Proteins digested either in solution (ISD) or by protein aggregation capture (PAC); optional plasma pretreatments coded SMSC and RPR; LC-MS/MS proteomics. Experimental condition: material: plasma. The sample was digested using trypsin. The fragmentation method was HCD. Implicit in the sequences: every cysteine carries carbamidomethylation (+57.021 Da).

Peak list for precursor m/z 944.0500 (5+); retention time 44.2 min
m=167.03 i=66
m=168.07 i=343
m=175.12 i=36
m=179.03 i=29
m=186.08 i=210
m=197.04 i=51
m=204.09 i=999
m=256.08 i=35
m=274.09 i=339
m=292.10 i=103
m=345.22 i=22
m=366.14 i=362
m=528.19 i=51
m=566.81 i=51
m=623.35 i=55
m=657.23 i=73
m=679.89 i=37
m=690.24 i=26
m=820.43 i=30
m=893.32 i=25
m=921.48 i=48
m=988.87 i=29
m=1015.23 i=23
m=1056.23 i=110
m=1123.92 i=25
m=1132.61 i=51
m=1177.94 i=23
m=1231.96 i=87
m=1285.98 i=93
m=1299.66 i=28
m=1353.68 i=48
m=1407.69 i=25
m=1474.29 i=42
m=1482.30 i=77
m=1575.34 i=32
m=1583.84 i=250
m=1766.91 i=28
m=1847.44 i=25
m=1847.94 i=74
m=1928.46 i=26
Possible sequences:
  LSLHRPALEDLLLGSEAN(+1751.62)LTCTLTGLR as its M+1 isotope | 90%
Elemental formula: C195H328N42O89S; Share of listed intensity explained: 88%; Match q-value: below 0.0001; Stretches of unproven order: L1-D10, L13-L19, C21-T24, G25-L26
Peak labels:
HexNAc-2H2O oxonium 168.07
y1 175.12
HexNAc-H2O oxonium 186.08
HexNAc oxonium 204.09
NeuAc-H2O oxonium 274.09
NeuAc oxonium 292.10
y3 345.22
HexHexNAc oxonium 366.14
Hex2HexNAc oxonium 528.19
b10++ 566.81
b11++ 623.35
HexHexNAcNeuAc oxonium 657.23
b12++ 679.89
y7 820.43
y8 921.48
Y1+++ 1056.23
Y2+++ 1123.92
b10 1132.61
Y3+++ 1177.94
Y4+++ 1231.96
Y5+++ 1285.98
Y0++ 1482.30
Y1++ 1583.84
Y4++ 1847.44
Y4++ 13C 1847.94
Y5++ 1928.46